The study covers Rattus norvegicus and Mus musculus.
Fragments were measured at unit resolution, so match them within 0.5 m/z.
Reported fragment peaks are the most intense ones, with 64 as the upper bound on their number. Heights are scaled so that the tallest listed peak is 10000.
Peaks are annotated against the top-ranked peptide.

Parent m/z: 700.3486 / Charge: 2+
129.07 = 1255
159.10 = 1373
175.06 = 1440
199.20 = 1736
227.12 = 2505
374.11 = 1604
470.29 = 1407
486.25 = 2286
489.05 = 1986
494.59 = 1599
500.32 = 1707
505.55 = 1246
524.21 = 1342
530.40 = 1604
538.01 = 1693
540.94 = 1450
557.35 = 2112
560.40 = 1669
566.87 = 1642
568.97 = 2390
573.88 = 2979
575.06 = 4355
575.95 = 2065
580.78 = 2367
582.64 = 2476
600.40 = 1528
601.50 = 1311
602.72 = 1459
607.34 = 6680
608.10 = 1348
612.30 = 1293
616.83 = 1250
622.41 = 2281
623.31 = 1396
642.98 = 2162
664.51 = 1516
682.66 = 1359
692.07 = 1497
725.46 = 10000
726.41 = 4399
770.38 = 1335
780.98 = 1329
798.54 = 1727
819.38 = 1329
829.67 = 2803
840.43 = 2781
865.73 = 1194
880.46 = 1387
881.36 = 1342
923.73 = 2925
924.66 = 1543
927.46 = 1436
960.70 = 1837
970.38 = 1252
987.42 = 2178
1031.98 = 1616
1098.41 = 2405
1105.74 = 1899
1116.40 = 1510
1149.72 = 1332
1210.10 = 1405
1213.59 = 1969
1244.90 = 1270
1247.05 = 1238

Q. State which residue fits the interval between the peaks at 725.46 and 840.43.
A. The observed gap, 114.97, agrees with the residue mass of aspartate (D), 115.03.

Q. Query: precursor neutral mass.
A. 1398.683 Da, i.e. (m/z − 1.00728) × 2.

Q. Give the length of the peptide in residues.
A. Residues: 13.

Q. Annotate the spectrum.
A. a2 159.10 | y1 175.06 | y4 486.25 | y5 557.35 | y11^2 607.34 | y7 725.46 | y7 13C 726.41 | y8 840.43 | y9 987.42 | y10 1116.40 | y11 1213.59

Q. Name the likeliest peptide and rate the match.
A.
#1 SVPEM[Oxidation]DPAATIPR (confidence 99%)